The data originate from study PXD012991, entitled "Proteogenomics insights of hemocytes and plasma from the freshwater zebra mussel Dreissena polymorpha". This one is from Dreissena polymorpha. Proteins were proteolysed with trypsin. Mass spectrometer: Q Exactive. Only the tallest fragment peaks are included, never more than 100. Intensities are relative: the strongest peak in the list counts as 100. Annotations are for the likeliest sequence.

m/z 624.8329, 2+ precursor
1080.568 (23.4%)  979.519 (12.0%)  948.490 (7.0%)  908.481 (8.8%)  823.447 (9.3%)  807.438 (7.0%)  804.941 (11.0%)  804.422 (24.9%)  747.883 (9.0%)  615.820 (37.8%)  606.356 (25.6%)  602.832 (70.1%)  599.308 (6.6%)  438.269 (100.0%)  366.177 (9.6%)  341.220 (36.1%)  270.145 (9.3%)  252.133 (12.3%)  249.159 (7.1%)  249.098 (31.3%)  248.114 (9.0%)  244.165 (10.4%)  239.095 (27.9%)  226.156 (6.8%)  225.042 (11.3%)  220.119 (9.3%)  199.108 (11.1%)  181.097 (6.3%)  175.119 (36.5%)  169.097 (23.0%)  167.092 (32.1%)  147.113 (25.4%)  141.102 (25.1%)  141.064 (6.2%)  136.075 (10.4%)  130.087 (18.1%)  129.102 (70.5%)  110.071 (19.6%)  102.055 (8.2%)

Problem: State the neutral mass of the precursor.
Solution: 1247.651 Da, found by subtracting 1.00728 from the m/z and multiplying the difference by 2.

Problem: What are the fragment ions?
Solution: 129.10: y1-H2O, 130.09: y1-NH3, 141.10: a2, 147.11: y1, 169.10: b2, 181.10: internal-PT-H2O, 199.11: internal-PT, 226.16: y2-H2O, 244.17: y2, 252.13: b3-H2O, 270.15: b3, 341.22: y3, 438.27: y4, 606.36: y6, 615.82: parent-H2O 2+, 807.44: y8, 908.48: y9, 979.52: y10, 1080.57: y11

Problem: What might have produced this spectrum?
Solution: {"APTATSNPAPPPK": 0.99}

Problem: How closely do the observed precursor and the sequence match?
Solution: m/z (calc) = 624.8328; error = +0.2 ppm.

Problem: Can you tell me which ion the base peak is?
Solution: m/z 438.269 corresponds to y4, i.e. the last 4 residues (PPPK), charge 1+.